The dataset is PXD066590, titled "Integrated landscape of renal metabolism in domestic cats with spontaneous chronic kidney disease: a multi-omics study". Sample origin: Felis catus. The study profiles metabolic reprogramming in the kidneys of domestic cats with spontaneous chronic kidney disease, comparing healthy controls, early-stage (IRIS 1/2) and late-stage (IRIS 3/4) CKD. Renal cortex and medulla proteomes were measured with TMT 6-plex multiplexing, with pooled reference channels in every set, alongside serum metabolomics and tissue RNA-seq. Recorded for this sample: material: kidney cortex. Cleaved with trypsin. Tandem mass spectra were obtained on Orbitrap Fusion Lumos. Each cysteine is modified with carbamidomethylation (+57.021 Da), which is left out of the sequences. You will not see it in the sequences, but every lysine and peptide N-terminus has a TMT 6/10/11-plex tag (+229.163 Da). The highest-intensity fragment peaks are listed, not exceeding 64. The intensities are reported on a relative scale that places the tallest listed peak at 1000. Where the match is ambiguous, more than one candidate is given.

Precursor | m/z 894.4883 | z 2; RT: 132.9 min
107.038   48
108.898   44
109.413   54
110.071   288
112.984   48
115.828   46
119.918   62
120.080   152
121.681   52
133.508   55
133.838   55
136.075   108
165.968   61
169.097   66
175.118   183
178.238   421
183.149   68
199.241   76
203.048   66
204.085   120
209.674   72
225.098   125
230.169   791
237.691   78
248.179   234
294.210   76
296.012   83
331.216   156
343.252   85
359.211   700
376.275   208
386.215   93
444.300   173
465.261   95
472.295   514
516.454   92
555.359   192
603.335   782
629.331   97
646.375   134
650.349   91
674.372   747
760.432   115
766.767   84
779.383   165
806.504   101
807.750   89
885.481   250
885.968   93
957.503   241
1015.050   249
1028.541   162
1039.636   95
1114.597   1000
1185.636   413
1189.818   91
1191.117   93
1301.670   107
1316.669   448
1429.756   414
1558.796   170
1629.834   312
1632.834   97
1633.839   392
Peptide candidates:
  EIMAPWAQTVVTGR - 99%
Modified residues: only the fixed ones; Theoretical neutral mass: 1786.9603 Da; Precursor mass error: +1.0 ppm; Intensity explained: 57%; Bond coverage: 7 of 13; Source protein: acetyl-CoA carboxylase (ACACB, A0ABI8AE72); Taxon: Felis catus; Residues the ladder does not order: P5-W6, Q8-G13
Ion assignments: int(AP) (169.097), y1 (175.118), cleaved tag (230.169), a1 (331.216), b1 (359.211), a2 (444.300), b2 (472.295), b3 (603.335), a4 (646.375), b4 (674.372), y7 (760.432), precursor-H2O(2+) (885.481), precursor-NH3(2+) (885.968), b6 (957.503), b7 (1028.541), y10 (1114.597), y11 (1185.636), y12 (1316.669), y13 (1429.756)